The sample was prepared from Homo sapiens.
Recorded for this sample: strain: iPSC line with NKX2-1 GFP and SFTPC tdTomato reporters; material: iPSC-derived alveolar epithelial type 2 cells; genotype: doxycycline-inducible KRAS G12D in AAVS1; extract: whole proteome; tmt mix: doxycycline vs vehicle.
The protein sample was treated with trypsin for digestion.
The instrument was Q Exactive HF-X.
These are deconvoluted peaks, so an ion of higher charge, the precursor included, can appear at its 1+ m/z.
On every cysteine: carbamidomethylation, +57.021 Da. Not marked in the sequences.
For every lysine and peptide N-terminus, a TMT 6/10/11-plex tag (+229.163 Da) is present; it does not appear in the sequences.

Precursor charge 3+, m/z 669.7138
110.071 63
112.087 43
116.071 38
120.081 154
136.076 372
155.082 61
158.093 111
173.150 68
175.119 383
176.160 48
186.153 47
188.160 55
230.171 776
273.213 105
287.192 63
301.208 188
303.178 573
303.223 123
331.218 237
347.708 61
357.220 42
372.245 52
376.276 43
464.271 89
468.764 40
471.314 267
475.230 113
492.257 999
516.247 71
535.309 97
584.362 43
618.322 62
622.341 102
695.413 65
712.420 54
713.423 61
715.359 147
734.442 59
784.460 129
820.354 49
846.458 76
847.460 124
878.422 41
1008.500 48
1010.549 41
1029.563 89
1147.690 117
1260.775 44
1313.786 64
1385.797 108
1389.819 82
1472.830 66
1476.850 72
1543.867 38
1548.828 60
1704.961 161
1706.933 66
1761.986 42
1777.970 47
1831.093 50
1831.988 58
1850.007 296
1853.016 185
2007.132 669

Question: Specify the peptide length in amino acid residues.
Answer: Residues: 15.

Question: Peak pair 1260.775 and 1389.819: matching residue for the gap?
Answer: The distance between the peaks is 129.044, which fits the residue mass of glutamate (E), 129.043.

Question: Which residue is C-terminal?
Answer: R, that is, arginine.

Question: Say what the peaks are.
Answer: 230.171 tag ion; 2007.132 p+; 303.178 y3+; 175.119 y1+; 136.076 imm. Y; 301.208 b1+; 1704.961 b12+; 1147.690 b7+; 158.093 y1-NH3+; 1385.797 y11+; 273.213 a1+; 622.341 b4+; 535.309 b3+; 464.271 b2+; 1389.819 b9+; 1476.850 b10+; 1706.933 y14+; 1472.830 y12+; 695.413 b9++; 618.322 y6+; 1260.775 b8+; 112.087 imm. R-NH3; 1761.986 b13+; 1543.867 y13+

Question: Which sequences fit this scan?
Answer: AYASPAKLESIDGAR
Estimated probability: 99%
Other candidates: -